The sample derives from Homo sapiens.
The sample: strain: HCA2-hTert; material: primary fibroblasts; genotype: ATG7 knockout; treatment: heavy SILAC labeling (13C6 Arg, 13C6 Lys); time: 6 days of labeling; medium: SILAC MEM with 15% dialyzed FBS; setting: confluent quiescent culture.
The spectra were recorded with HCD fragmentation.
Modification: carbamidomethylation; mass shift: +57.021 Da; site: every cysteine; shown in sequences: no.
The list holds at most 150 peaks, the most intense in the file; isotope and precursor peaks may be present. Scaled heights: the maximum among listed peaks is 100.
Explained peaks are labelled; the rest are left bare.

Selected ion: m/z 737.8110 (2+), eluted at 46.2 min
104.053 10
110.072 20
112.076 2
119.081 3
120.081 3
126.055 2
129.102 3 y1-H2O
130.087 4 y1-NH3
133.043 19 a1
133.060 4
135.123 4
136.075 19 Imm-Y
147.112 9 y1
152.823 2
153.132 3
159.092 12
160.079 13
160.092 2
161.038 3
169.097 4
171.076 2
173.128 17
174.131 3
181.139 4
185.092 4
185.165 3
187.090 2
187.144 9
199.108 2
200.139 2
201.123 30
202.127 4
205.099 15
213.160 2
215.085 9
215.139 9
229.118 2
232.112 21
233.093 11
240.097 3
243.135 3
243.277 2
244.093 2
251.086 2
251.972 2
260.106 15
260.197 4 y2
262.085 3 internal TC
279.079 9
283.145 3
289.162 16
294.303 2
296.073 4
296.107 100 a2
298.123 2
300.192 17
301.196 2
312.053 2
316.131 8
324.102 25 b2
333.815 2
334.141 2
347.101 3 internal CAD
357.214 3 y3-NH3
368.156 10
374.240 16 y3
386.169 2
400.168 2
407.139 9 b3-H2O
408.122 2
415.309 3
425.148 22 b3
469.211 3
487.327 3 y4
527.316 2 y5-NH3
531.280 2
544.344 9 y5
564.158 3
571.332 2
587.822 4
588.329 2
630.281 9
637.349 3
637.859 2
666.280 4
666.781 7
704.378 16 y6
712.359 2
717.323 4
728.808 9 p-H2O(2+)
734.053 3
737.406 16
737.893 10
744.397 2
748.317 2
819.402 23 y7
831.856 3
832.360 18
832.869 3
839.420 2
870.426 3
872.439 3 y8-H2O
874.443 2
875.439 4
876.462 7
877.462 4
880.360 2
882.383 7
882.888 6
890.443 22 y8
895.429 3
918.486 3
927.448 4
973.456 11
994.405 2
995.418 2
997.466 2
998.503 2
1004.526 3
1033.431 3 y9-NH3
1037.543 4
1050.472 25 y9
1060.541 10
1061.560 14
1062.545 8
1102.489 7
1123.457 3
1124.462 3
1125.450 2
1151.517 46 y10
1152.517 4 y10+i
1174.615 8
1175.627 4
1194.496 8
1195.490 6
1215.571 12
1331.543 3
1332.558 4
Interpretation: CYTCADCGLNLK
Probability correct: 99%
Modified residues: only the fixed ones; Formula: C59H95N17O21S3; Calculated mass: 1473.6051 Da; Explained intensity: 39%; Bonds covered: 10 of 11; Protein match: PDZ and LIM domain protein 2 (PDLIM2, Q96JY6); Species: Homo sapiens